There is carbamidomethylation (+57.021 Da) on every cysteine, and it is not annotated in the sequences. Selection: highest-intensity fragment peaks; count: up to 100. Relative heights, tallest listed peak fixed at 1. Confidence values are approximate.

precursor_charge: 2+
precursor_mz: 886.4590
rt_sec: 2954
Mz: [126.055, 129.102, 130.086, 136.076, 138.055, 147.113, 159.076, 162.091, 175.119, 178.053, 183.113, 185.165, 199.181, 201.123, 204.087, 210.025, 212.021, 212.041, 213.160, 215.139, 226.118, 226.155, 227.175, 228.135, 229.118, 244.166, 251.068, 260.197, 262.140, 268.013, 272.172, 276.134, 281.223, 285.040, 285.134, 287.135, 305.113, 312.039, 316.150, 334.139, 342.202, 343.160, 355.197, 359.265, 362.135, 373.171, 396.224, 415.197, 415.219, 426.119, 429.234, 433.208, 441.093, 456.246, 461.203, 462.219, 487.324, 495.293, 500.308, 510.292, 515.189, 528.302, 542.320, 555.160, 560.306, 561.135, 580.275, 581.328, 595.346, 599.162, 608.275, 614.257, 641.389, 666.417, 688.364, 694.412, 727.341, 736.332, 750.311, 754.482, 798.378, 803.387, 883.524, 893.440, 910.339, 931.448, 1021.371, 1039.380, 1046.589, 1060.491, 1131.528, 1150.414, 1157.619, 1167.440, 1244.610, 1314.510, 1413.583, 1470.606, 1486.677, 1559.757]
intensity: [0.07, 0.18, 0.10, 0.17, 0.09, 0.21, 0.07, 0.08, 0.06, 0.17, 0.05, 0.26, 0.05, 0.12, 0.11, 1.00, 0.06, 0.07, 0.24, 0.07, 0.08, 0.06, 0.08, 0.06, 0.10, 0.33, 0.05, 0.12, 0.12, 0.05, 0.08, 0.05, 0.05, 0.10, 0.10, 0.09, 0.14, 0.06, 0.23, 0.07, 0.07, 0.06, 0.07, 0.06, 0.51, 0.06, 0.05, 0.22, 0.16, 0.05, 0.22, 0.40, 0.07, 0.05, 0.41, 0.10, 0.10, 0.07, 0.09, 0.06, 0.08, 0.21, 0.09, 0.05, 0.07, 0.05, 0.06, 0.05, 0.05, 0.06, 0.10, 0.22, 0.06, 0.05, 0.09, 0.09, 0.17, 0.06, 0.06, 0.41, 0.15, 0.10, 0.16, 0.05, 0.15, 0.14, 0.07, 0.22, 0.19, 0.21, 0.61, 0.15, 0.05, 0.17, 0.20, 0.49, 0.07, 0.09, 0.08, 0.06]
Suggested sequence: LVSDLIAEQDQSTQPK, 0.99
Modified residues: none; Elemental formula: C75H126N20O29; Mass error: +2.0 ppm; From protein: DZF domain-containing protein (PLOB_00018872, A0ABN8NJT6); Protein positions: 683-698; Organism: Porites lobata; Measured neutral mass: 1770.903 Da; Stretches of unproven order: L1-V2, S3-D4, S12-Q14
What each peak is: 1131.528 y10 | 244.166 y2 | 185.165 a2 | 213.160 b2 | 316.150 internal SDL | 429.234 internal SDLI | 147.113 y1 | 1060.491 y9 | 528.302 b5 | 1244.610 y11 | 129.102 y1-H2O | 415.219 b4 | 931.448 y8 | 130.086 y1-NH3 | 803.387 y7 | 500.308 a5 | 694.412 b7-H2O | 688.364 y6 | 342.202 internal DLI | 355.197 y3-NH3 | 560.306 y5 | 226.155 y2-H2O | 510.292 b5-H2O | 1559.757 y14 | 641.389 b6 | 456.246 y4-NH3

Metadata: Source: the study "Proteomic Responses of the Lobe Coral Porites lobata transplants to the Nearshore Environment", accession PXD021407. The sample analysed here came from Porites lobata. The proteins underwent trypsin digestion. Recorded with HCD fragmentation (instrument: Q Exactive).